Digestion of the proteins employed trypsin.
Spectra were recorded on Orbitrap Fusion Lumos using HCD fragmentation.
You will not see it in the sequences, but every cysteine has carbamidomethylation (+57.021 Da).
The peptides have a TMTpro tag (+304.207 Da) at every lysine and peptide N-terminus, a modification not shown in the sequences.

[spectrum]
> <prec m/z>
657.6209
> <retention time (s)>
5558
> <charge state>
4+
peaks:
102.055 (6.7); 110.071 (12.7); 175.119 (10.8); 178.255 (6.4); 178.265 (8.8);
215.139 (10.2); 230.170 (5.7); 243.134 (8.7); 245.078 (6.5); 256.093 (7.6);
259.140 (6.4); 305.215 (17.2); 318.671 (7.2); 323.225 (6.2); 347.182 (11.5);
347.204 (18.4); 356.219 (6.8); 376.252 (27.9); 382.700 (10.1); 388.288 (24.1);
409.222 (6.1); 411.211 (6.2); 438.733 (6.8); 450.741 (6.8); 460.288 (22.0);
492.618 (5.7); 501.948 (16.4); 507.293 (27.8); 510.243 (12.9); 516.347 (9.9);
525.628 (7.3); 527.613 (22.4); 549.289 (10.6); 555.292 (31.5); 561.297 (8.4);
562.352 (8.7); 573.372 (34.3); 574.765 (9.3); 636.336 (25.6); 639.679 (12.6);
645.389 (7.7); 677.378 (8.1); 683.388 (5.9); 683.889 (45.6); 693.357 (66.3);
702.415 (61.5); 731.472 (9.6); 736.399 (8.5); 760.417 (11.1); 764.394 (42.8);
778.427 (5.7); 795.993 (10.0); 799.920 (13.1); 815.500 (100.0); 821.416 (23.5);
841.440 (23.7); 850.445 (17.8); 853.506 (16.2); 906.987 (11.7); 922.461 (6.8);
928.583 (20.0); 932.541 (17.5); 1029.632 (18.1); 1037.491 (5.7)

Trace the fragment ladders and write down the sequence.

Charge 4+ and m/z 657.6209 put the neutral mass of the precursor at 2626.454 Da.

We read the y series from the C-terminus, starting from water plus a proton (19.018):
y1 175.119: +156.101 = R
y3 347.204: +172.085 = a gap (could be A + T, in either order)
y4 460.288: +113.084 = L/I
y5 573.372: +113.084 = L/I
y6 702.415: +129.043 = E
y7 815.500: +113.085 = L/I
y8 928.583: +113.083 = L/I
y9 1029.632: +101.049 = T
MH+ exceeds the last y ion by 1597.83, corresponding to residues not identified by this step

Beginning at a proton (1.007), read the b ions from the N-terminus:
b1 376.252: +375.245 = A with the terminal +304.21
b2 507.293: +131.041 = M
b3 636.336: +129.043 = E
b4 693.357: +57.021 = G
b5 764.394: +71.037 = A
b6 821.416: +57.022 = G
b7 922.461: +101.045 = T
b8 1037.491: +115.030 = D

Joining the ladders at b 1037.491 and y 1029.632: 561.35 = a gap (could be E + K(+304.21), in either order)

These steps get as far as AMEGAGTD(561.35 Da)TLLELL(172.085 Da)R, leaving the gaps open. L = Leu or Ile.

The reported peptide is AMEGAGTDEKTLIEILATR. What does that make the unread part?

561.35 Da is EK(tmtpro), whose residues add up to 561.345.
172.085 Da is AT, whose residues add up to 172.085.
Total: 2626.450 Da calculated, 2626.454 Da from the precursor.

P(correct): 99%
Ion assignments:
175.119 y1
347.204 y3
460.288 y4
573.372 y5
702.415 y6
815.500 y7
928.583 y8
1029.632 y9
731.472 y10++
795.993 y11++
853.506 y12++
932.541 y14++
376.252 b1
507.293 b2
636.336 b3
693.357 b4
764.394 b5
821.416 b6
922.461 b7
1037.491 b8
799.920 b10++
850.445 b11++
906.987 b12++
259.140 y2-NH3
841.440 b11-H2O++
736.399 a5
215.139 internal TL
243.134 internal IE
245.078 internal DE
356.219 internal LIE
562.352 internal EK
677.378 internal DEK
778.427 internal TDEK
102.055 E immonium
305.215 intact tag